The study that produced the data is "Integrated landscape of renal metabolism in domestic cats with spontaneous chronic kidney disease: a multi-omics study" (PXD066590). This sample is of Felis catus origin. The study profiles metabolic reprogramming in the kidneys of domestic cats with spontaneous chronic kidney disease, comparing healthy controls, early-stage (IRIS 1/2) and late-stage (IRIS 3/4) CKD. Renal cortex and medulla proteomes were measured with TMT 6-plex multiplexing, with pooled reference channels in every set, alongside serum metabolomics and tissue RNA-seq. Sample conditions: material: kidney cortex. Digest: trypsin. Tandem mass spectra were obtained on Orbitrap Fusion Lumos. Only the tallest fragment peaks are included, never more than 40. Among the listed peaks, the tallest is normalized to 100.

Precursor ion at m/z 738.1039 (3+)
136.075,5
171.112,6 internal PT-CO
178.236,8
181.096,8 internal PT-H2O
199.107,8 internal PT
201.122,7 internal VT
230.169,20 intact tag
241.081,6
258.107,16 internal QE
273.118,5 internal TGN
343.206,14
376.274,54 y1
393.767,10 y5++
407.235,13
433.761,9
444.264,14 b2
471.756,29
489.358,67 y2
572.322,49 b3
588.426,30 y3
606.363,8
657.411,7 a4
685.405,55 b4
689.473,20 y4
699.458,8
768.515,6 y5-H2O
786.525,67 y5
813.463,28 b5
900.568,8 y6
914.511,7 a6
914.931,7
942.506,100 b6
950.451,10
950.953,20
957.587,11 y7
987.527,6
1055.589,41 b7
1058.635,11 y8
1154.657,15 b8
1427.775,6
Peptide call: (tmt)-VDQIQEIVTGNPTVIK(tmt)
Match confidence: 0.99
Modified residues: a TMT 6/10/11-plex tag on the N-terminus and a TMT 6/10/11-plex tag on K16 | Molecular formula: C93[13C]8H172N22[15N]2O30 | Monoisotopic mass: 2211.2880 Da | Precursor mass error: +0.8 ppm | Explained intensity: 82% | Bonds covered: 14 of 15 | From protein: IQ motif containing GTPase activating protein 1 (IQGAP1, A0ABI7Y4J9) | Organism: Felis catus | Precursor neutral mass: 2211.290 Da | Stretches of unproven order: V1-D2